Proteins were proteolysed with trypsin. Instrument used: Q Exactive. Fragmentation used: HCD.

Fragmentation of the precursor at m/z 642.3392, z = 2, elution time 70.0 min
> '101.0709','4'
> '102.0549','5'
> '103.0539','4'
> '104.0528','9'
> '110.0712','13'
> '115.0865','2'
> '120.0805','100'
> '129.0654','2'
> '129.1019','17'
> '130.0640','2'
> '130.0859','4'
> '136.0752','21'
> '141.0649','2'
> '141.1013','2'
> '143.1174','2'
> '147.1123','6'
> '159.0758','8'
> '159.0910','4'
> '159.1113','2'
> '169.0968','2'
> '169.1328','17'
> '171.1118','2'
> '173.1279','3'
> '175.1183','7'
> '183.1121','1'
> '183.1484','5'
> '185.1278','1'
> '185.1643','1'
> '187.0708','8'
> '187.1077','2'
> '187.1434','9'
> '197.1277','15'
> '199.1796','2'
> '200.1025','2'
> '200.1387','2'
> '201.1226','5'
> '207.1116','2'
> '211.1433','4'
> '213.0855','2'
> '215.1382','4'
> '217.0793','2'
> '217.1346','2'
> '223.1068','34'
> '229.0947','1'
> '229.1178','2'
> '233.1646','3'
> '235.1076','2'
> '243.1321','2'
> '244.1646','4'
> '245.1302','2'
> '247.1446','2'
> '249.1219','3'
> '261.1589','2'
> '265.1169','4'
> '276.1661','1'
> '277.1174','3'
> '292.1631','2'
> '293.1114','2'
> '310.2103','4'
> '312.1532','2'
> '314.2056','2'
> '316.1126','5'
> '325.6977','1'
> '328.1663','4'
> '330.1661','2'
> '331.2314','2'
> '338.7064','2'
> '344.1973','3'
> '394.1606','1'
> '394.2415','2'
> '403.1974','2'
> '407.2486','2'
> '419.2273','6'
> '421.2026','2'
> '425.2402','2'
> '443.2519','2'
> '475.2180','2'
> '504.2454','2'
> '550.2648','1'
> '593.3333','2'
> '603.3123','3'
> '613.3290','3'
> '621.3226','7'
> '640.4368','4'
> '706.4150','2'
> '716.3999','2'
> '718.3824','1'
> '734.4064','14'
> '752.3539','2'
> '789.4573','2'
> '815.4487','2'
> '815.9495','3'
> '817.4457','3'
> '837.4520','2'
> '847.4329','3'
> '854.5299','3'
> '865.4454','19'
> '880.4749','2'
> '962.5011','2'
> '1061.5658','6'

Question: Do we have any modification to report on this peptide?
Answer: No, nothing to report.

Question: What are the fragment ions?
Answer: 120.0805 -> immonium F, 223.1068 -> y2, 136.0752 -> immonium Y, 865.4454 -> b7, 169.1328 -> internal PV-CO, 197.1277 -> internal PV, 734.4064 -> b6, 104.0528 -> immonium M, 621.3226 -> b5, 419.2273 -> y4, 1061.5658 -> b9, 201.1226 -> internal TV, 102.0549 -> immonium E, 265.1169 -> internal YE-CO, 328.1663 -> internal MPV, 173.1279 -> internal TV-CO, 603.3123 -> b5-H2O, 847.4329 -> b7-H2O, 344.1973 -> internal VIM, 293.1114 -> internal YE, 716.3999 -> b6-H2O, 706.4150 -> a6, 837.4520 -> a7, 312.1532 -> internal ETV-H2O, 504.2454 -> b4-H2O, 314.2056 -> internal TVI, 217.1346 -> internal IM-CO, 421.2026 -> b3, 245.1302 -> internal IM, 330.1661 -> internal ETV, 962.5011 -> b8, 443.2519 -> internal ETVI, 247.1446 -> internal VF, 292.1631 -> b2, 403.1974 -> b3-H2O, 550.2648 -> y5, 394.1606 -> internal YET, 183.1121 -> internal TV-H2O

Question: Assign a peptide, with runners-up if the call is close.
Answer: KYETVIMPVFG 99%

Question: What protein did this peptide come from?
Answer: FACT complex subunit spt16 (dre4, Q8IRG6), residues 540 to 550.